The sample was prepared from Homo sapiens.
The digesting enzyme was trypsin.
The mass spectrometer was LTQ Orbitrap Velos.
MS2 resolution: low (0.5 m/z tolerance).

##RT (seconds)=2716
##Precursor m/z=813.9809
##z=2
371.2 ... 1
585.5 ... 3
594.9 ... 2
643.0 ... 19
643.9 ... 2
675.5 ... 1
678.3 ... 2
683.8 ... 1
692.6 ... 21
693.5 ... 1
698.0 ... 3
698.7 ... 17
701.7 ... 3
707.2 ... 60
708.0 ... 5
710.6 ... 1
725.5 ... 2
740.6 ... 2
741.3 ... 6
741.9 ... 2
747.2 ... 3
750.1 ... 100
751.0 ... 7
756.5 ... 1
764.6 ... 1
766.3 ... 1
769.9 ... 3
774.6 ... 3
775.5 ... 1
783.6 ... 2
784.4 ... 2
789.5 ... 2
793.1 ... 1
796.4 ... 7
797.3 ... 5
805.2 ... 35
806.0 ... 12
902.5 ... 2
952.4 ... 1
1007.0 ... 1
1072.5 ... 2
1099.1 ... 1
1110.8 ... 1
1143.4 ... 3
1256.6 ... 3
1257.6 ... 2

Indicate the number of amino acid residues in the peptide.
14 residues.

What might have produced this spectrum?
VDRLAGIINFQRPK
Confidence: 99%
Lower-ranked matches: none found

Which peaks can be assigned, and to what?
y7 at 902.5, y9 +GI at 1072.5, y10 +A at 1143.4, y11 +L at 1256.6, b12^2 at 692.6, y12^2 or b7-H2O at 707.2, precursor-H2O^2 at 805.2, y11+i at 1257.6